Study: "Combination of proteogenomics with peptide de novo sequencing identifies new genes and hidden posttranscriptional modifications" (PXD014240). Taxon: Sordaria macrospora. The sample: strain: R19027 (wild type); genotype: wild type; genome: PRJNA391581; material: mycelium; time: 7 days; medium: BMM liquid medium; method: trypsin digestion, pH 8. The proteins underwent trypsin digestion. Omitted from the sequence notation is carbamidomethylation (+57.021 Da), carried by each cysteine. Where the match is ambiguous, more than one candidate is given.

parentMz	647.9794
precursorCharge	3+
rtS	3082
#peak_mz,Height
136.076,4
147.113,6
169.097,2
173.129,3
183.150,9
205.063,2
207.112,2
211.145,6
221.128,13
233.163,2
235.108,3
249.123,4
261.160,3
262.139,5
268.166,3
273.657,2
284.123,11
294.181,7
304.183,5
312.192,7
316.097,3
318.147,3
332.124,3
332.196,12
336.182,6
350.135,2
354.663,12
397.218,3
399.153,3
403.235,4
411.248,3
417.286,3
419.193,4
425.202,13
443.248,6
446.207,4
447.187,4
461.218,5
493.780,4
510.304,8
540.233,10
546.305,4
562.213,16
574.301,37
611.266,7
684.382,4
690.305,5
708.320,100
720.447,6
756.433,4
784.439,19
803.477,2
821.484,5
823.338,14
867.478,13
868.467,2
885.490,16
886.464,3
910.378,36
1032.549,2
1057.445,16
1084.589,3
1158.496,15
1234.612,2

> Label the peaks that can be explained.
  136.08 imm Y
  147.11 y1
  169.10 int. PA
  183.15 int. LP-CO
  205.06 int. GM[Oxidation]
  207.11 int. FS-CO
  211.15 int. LP
  221.13 int. TF-CO
  235.11 int. FS
  249.12 int. TF
  262.14 y2
  284.12 int. DPA
  294.18 int. PLT-H2O
  312.19 int. PLT
  318.15 int. GM[Oxidation]L
  332.12 int. FSD-H2O
  336.18 b6++
  350.14 int. FSD
  354.66 y6++
  397.22 b4-CH4SO
  399.15 int. DPAD
  425.20 y3
  443.25 b8++
  446.21 int. QGM[Oxidation]L
  447.19 int. FSDP
  461.22 b4
  510.30 b5-CH4SO
  540.23 y4
  546.31 a5
  562.21 int. PADYD
  574.30 b5
  611.27 y5
  690.31 y6-H2O
  708.32 y6
  784.44 b7
  821.48 b8-CH4SO
  823.34 y7
  867.48 b8-H2O
  868.47 b8-NH3
  885.49 b8
  910.38 y8
  1032.55 b9
  1057.45 y9
  1158.50 y10
  1234.61 b11

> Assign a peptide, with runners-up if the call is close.
KQGM[Oxidation]LPLTFSDPADYDK, near certain

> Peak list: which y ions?
y1, y2, y3, y4, y5, y6, y7, y8, y9 and y10.

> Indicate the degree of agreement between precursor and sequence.
The calculated value is m/z 647.9803, and the resulting error is -1.3 ppm.

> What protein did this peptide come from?
Aconitate hydratase, mitochondrial (SMACR_03518, A0A8S9A201), residues 668 to 684.